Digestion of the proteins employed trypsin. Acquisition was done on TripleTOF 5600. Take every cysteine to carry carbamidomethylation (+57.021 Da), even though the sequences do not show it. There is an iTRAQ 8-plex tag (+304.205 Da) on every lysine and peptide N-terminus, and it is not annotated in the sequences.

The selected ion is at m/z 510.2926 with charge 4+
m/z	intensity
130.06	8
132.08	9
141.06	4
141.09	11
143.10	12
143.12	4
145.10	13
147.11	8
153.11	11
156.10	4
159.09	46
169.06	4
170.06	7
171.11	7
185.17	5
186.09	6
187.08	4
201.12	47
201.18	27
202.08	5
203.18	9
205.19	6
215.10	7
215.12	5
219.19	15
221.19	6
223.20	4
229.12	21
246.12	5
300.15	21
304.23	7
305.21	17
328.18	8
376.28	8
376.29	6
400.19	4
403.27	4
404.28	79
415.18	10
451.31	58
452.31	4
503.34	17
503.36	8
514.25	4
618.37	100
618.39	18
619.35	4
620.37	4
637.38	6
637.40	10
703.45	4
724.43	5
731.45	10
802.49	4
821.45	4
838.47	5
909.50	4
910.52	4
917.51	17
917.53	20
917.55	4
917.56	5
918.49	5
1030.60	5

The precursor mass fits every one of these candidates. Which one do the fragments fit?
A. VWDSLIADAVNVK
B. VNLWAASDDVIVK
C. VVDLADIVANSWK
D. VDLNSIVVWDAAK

C, namely VVDLADIVANSWK.

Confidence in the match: 99%
Ions assigned:
b3: 618.37
b1: 404.28
y1: 451.31
internal DL-CO: 201.12
imm(W): 159.09
internal DL: 229.12
internal DLA: 300.15
b6: 917.53
b2: 503.34
whole tag: 305.21
internal DLAD: 415.18
y2: 637.40
b4: 731.45
internal VDL: 328.18
internal VA: 171.11
internal VD: 215.10
internal AN: 186.09
a1: 376.29
b7: 1030.60
y3: 724.43
internal NS: 202.08
y4: 838.47
internal VA-CO: 143.12
y2-NH3: 620.37
b5: 802.49
y1 isotope: 452.31
y5: 909.50
y4-NH3: 821.45
a4: 703.45